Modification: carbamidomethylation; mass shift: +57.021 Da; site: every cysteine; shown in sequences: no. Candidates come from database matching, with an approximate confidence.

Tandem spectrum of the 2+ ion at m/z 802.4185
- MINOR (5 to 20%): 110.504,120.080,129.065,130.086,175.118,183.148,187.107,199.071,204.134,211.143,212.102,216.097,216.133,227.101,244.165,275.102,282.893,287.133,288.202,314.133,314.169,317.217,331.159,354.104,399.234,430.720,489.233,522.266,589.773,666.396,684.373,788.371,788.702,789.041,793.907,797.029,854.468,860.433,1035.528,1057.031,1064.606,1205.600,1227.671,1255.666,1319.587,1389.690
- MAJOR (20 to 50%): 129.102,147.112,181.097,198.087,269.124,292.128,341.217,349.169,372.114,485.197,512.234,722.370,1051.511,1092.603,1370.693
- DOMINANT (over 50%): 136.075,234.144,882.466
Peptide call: RLEPAVSEPIYDSK
Confidence: 99%
Not ruled out: n/a
Elemental formula: C71H114N18O24; Calculated monoisotopic mass: 1602.8253 Da; Mass error: -1.8 ppm; Cleavages seen: 7 of 13; Protein match: Nuclear factor kappa B subunit 1 (NFKB1, A0A671UFB7); Position in protein: 198-211; Residues whose order the peaks leave open: R1-E3, P4-V6, S7-E8, P9-I10
Interpreted peaks:
147.112,y1+
234.144,y2+
349.169,y3+
512.234,y4+
722.370,y6+
1205.600,y11+
399.234,b3+
666.396,b6+
882.466,b8+
1092.603,b10+
1255.666,b11+
1370.693,b12+
129.102,y1-H2O+
130.086,y1-NH3+
216.133,y2-H2O+
331.159,y3-H2O+
854.468,a8+
1064.606,a10+
1227.671,a11+
793.907,parent-NH3++
183.148,internal PI-CO
187.107,internal VS
211.143,internal PI
227.101,internal EP
314.133,internal SEP
489.233,internal PIYD
136.075,Y immonium

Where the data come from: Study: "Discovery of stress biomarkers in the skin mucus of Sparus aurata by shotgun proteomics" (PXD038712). Sample species: Sparus aurata. Peptides were produced with trypsin as the protease. Note that the instrument was Q Exactive.